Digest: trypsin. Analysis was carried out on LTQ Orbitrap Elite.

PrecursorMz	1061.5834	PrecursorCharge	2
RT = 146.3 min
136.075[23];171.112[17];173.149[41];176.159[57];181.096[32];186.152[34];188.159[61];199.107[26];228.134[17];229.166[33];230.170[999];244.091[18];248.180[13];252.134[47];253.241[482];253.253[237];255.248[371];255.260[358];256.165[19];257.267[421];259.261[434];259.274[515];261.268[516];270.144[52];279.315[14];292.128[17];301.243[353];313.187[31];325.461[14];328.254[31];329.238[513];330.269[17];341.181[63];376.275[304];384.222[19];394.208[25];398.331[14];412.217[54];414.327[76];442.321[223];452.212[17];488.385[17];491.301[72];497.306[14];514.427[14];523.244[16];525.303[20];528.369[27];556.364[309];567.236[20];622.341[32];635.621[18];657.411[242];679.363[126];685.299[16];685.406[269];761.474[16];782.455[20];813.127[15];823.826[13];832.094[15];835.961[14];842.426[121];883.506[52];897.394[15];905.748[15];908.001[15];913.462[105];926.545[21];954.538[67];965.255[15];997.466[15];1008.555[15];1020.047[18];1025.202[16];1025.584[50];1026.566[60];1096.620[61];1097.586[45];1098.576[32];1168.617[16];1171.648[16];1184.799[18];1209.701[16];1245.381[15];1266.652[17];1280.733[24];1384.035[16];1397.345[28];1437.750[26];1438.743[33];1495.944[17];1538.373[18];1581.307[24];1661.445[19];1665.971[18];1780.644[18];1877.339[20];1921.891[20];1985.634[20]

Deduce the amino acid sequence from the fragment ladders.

With a charge of 2+, the precursor at m/z 1061.5834 amounts to 2121.152 Da as a neutral molecule.

Take water plus a proton (19.018) as the start and read the y series from the C-terminus:
y1 376.275: +357.257 = K(+229.16)
y2 491.301: +115.026 = D
y3 622.341: +131.040 = M
y4 679.363: +57.022 = G
y5 842.426: +163.063 = Y
y6 913.462: +71.036 = A
y8 1097.586: +184.124 = a gap that fits A + L/I (order open)
y9 1168.617: +71.031 = A
y(n) 1437.750: +269.133 = a gap of unknown composition
Intact peptide (MH+) less the final y ion: 684.41 = a gap of unknown composition

b-ion ladder, read starting at the N-terminus, from a single proton (1.007):
b1 329.238: +328.231 = V with the terminal +229.16
b2 442.321: +113.083 = L/I
b3 556.364: +114.043 = N
b4 685.406: +129.042 = E
b5 782.455: +97.049 = P
b6 883.506: +101.051 = T
b7 954.538: +71.032 = A
b8 1025.584: +71.046 = A
b9 1096.620: +71.036 = A
b10 1209.701: +113.081 = L/I
b11 1280.733: +71.032 = A

The peptide matched here is [+229.1629]-VINEPTAAALAYGMDK[+229.1629]; its mass is calculated as 2121.155 Da. Note that the steps do not separate L from I.

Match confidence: 0.99
Assigned peaks:
- 376.275: y1
- 491.301: y2
- 622.341: y3
- 679.363: y4
- 842.426: y5
- 913.462: y6
- 1097.586: y8
- 1168.617: y9
- 1437.750: y12
- 329.238: b1
- 442.321: b2
- 556.364: b3
- 685.406: b4
- 782.455: b5
- 883.506: b6
- 954.538: b7
- 1025.584: b8
- 1096.620: b9
- 1209.701: b10
- 1280.733: b11
- 1008.555: b8-NH3
- 301.243: a1
- 414.327: a2
- 528.369: a3
- 657.411: a4
- 926.545: a7
- 252.134: internal PTA-H2O
- 256.165: internal AAL
- 270.144: internal PTA
- 292.128: internal AYG
- 341.181: internal PTAA
- 412.217: internal PTAAA
- 525.303: internal PTAAAL
- 136.075: imm. Y
- 230.170: whole tag
- 1438.743: y12 isotope